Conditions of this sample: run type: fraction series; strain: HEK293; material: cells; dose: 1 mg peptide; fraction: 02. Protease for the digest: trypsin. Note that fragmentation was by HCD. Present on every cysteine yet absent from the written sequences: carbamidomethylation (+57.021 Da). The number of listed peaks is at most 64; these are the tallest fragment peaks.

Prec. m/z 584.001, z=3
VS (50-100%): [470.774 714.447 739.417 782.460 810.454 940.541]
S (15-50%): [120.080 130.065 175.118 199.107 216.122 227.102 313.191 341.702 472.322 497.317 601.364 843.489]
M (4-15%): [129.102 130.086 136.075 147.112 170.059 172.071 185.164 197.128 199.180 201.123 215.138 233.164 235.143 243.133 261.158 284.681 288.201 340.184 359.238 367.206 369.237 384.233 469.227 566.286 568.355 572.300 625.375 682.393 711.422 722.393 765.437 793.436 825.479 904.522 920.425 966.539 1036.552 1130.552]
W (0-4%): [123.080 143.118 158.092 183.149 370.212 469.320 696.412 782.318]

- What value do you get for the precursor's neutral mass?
  By the relation M = (m/z − 1.00728) × 3, M is 1748.981 Da.

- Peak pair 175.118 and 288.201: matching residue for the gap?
  Gap of 113.083 observed, consistent with residue mass 113.084 for leucine or isoleucine (L/I).

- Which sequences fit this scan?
    (+43.01)-RALIAGGGAPEIELALR (prob. 99%)

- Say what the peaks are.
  {"158.092": "y_1-NH3", "172.071": "int(GGG)", "175.118": "y_1", "199.107": "int(PE-CO)", "215.138": "int(EI-CO)", "227.102": "int(PE)", "243.133": "int(EI)", "284.681": "b_5++", "288.201": "y_2", "313.191": "b_6++", "340.184": "int(PEI)", "341.702": "b_7++", "359.238": "y_3", "367.206": "b_3-NH3", "370.212": "b_8++", "384.233": "b_3", "469.227": "int(PEIE)", "469.320": "a_4", "470.774": "y_8++", "472.322": "y_4", "497.317": "b_4", "568.355": "b_5", "601.364": "y_5", "625.375": "b_6", "682.393": "b_7", "711.422": "a_8", "714.447": "y_6", "722.393": "b_8-NH3", "739.417": "b_8", "782.460": "a_9", "810.454": "b_9", "825.479": "y_7-H2O", "843.489": "y_7", "940.541": "y_8", "1036.552": "b_11"}

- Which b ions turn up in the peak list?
  b3, b4, b5, b6, b7, b8, b9 and b11.

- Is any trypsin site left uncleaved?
  1 altogether: after R1.